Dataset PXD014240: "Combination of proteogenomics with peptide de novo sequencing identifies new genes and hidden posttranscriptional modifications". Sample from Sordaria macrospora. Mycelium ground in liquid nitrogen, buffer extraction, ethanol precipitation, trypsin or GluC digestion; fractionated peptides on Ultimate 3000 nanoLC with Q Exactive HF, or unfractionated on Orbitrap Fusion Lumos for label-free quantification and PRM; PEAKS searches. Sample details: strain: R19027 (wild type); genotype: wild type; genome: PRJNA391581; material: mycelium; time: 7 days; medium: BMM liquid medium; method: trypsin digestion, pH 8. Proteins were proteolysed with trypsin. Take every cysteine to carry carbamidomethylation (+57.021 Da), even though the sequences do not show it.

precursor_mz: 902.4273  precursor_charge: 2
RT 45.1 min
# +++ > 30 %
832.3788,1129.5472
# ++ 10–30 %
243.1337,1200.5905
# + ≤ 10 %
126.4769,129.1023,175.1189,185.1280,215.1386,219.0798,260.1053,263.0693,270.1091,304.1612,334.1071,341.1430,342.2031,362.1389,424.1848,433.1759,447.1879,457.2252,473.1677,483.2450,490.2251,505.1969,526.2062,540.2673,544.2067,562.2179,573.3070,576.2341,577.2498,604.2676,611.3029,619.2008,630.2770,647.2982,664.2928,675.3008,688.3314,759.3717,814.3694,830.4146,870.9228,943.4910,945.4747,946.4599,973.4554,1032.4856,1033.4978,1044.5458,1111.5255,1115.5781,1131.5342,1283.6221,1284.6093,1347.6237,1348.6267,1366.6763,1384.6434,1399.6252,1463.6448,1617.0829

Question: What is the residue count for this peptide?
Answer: 17 amino acid residues.

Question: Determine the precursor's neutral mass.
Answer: Using (m/z − 1.00728) × 2, the mass is 1802.840 Da.

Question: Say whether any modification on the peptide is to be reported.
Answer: Yes, the peptide bears oxidation on M5.

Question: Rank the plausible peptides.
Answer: LEVDM[+15.9949]APSLPASSGEER
Est. probability: 99%
Close rivals: none found

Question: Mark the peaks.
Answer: 175.1189 y1, 304.1612 y2, 490.2251 y4, 577.2498 y5, 664.2928 y6, 832.3788 y8, 945.4747 y9, 1032.4856 y10, 1129.5472 y11, 1200.5905 y12, 1347.6237 y13, 243.1337 b2, 342.2031 b3, 457.2252 b4, 604.2676 b5, 675.3008 b6, 814.3694 y8-H2O, 1111.5255 y11-H2O, 1283.6221 y13-CH4SO, 540.2673 b5-CH4SO, 611.3029 b6-CH4SO, 215.1386 a2, 219.0798 int M[+15.9949]A, 263.0693 int DM[+15.9949], 334.1071 int DM[+15.9949]A, 362.1389 int VDM[+15.9949], 433.1759 int VDM[+15.9949]A
Likely interfering peptide: M[+15.9949]QEDDPENTDMPGDATLAADQAQAR (3+), giving 573.3070 y5, 759.3717 y7, 830.4146 y8, 943.4910 y9, 1044.5458 y10, 1115.5781 y11